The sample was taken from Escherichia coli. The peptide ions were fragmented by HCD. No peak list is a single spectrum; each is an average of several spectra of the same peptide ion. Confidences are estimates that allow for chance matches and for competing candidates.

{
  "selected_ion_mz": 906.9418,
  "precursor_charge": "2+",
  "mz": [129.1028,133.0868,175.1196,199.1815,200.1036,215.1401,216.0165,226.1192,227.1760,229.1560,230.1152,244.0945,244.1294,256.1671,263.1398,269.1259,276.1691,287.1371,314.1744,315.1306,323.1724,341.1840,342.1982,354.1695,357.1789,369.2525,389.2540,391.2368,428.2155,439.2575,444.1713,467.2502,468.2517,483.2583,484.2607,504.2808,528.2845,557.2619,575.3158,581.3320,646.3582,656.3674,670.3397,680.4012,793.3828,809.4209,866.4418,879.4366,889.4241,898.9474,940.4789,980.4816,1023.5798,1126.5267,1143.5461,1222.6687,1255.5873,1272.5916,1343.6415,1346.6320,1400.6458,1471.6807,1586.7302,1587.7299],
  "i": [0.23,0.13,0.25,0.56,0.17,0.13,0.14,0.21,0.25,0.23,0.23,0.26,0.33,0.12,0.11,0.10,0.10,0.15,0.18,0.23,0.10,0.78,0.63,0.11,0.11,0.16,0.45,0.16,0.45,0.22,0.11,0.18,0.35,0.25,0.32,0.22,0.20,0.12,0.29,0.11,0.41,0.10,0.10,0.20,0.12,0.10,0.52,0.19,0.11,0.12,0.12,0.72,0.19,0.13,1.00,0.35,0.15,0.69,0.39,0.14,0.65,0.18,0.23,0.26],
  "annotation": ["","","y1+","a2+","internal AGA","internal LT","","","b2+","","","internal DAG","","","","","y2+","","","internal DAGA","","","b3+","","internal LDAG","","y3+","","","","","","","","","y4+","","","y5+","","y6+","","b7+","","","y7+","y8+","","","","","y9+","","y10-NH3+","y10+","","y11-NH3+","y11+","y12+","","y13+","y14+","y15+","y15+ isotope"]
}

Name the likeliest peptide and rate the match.
  LLDAGAEYNGYAADLTR - secure, 99%

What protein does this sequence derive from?
Xaa-Pro dipeptidase (pepQ, P21165), residues 244 to 260.

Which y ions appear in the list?
y1, y2, y3, y4, y5, y6, y7, y8, y9, y10, y11, y12, y13, y14 and y15.

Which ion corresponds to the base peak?
m/z 1143.5461, ion y10+, the last 10 residues (YNGYAADLTR), charge 1+.

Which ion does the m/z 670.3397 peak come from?
m/z 670.3397: b7+, the first 7 residues (LLDAGAE), charge 1+.